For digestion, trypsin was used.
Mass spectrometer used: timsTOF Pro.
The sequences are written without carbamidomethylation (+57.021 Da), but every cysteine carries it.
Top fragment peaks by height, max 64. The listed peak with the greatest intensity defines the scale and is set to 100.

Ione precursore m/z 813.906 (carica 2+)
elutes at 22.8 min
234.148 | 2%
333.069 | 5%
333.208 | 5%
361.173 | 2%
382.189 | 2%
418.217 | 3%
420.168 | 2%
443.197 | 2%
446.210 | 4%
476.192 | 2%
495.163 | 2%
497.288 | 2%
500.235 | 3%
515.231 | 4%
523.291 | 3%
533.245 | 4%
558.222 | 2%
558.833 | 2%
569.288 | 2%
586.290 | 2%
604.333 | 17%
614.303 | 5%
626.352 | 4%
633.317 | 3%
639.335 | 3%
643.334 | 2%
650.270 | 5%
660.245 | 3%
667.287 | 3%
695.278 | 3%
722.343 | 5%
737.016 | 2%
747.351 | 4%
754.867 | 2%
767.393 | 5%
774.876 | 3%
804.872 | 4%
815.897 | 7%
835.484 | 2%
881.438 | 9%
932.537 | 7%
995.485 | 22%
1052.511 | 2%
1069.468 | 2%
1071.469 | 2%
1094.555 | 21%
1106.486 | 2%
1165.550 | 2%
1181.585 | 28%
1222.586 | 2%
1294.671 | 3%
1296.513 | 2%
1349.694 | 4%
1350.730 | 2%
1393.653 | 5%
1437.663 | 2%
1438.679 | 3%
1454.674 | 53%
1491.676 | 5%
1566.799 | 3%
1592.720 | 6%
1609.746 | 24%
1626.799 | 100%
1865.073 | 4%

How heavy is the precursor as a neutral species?
Result 1625.797 Da; calc: (m/z − 1.00728) × 2.

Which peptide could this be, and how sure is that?
TACISVNNYGDVVSK (prob. 90%)

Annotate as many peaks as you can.
mz,ion
234.148,y2
418.217,a4
446.210,b4
515.231,b5-H2O
533.245,b5
604.333,y6
614.303,b6-H2O
639.335,y12-NH3^2
754.867,y14-NH3^2
767.393,y7
881.438,y8
995.485,y9
1094.555,y10
1181.585,y11
1294.671,y12
1393.653,b13
1437.663,y13-NH3
1626.799,precursor

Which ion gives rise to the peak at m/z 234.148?
m/z 234.148 is labelled y2, which refers to the last 2 residues (SK), charge 1+.

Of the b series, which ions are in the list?
b4, b5 and b13.